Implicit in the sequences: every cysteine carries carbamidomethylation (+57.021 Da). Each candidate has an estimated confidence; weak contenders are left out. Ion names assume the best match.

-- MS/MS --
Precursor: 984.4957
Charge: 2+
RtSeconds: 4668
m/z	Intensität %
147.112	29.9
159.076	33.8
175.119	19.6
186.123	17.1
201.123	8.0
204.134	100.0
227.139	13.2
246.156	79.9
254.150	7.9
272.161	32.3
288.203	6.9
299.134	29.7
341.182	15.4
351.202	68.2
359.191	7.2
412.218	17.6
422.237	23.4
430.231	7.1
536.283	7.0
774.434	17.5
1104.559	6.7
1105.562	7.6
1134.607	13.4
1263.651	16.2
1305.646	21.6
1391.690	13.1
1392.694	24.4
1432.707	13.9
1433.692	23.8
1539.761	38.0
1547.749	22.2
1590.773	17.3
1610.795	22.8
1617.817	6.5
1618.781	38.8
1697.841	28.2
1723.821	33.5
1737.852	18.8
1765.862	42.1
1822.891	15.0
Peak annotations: y1 = 147.11; y2 = 204.13; y3 = 351.20; y4 = 422.24; y5 = 536.28; y12 = 1391.69; b2 = 159.08; b3 = 272.16; b4 = 359.19; b5 = 430.23; b10 = 1104.56; b13 = 1432.71; y2-18 = 186.12; b3-18 = 254.15; b4-18 = 341.18; b5-18 = 412.22; int. LS = 201.12; b10 13C = 1105.56
Possible sequences:
#1 SALSAFEELRAEQNAFGK - confident
Mods: none | Precursor error: +1.0 ppm | Matched intensity: 43% | Cleavages seen: 11 of 17

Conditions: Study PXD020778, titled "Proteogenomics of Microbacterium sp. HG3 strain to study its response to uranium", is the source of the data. Derived from Microbacterium sp. The study examines the proteome of Microbacterium sp. HG3 exposed to 10 µM uranyl nitrate compared with unexposed control cultures. Samples were taken 30 min, 4 h and 24 h after exposure, and spectra were searched against a protein database derived from the strain's complete genome. The sample: strain: HG3. Peptides were generated by digestion with trypsin. MS/MS acquired on Q Exactive HF.